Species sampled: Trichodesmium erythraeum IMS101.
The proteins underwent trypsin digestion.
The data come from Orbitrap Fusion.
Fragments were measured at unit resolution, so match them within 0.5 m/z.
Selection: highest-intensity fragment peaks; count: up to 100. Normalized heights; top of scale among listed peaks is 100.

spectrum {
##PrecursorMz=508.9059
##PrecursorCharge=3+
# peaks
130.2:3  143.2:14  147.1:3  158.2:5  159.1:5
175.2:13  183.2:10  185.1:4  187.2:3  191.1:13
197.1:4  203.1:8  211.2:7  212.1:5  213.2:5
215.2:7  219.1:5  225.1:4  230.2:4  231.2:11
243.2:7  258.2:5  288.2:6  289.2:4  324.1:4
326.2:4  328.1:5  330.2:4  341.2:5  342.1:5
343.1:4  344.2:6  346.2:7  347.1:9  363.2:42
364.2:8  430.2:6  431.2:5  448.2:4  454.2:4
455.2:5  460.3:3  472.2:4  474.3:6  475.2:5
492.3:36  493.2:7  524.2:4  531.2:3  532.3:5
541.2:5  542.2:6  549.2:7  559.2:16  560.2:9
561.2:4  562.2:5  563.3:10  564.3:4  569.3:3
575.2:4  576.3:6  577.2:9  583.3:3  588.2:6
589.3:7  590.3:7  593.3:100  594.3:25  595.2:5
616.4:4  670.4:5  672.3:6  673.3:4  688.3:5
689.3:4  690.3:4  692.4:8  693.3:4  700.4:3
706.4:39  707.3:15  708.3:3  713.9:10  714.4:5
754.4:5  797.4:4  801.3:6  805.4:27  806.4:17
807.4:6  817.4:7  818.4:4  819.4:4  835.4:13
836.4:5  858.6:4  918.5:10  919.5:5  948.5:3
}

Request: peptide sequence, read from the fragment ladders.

The neutral mass calculated from the precursor m/z 508.9059 and charge 3+ is 1523.696 Da.

The y ladder begins at 19.018 (water plus a proton) and is read from the C-terminus:
y1 175.2: +156.2 = R
y3 363.2: +188.0 = perhaps G + M, or S + T (order unknown)
y4 492.3: +129.1 = E
y5 593.3: +101.0 = T
y6 706.4: +113.1 = L/I
y7 835.4: +129.0 = E
y8 948.5: +113.1 = L/I
The whole peptide (MH+) lies 576.2 above the last y ion, matching residues not identified by this step

b ladder (N-terminus first), start = proton (1.007):
b2 219.1: +218.1 = perhaps A + F, or A + M(+15.99), or M + S (order unknown)
b3 347.1: +128.0 = K/Q
b4 448.2: +101.1 = T
b5 577.2: +129.0 = E
b6 690.3: +113.1 = L/I
b7 819.4: +129.1 = E

These steps get as far as {218.1}(K/Q)TELELTE{188.0}R, leaving the gaps open. Mass does not tell L from I, so L stands for either.

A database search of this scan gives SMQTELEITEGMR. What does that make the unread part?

218.1 = SM (calculated 218.073)
188.0 = GM (calculated 188.062)
Peptide mass: 1523.696 Da (calculated).

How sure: confident, 99%
Explained peaks:
| m/z | ion |
|---|---|
| 175.2 | y(1) |
| 191.1 | a(2) |
| 219.1 | b(2) |
| 330.2 | b(3)-17 |
| 347.1 | b(3) |
| 363.2 | y(3) |
| 364.2 | y(3) 13C |
| 430.2 | b(4)-18 |
| 448.2 | b(4) |
| 492.3 | y(4) |
| 493.2 | y(4) 13C |
| 559.2 | b(5)-18 |
| 577.2 | b(5) |
| 593.3 | y(5) |
| 594.3 | y(5) 13C |
| 690.3 | b(6) |
| 706.4 | y(6) |
| 707.3 | y(6) 13C |
| 819.4 | b(7) |
| 835.4 | y(7) |
| 836.4 | y(7) 13C |
| 948.5 | y(8) |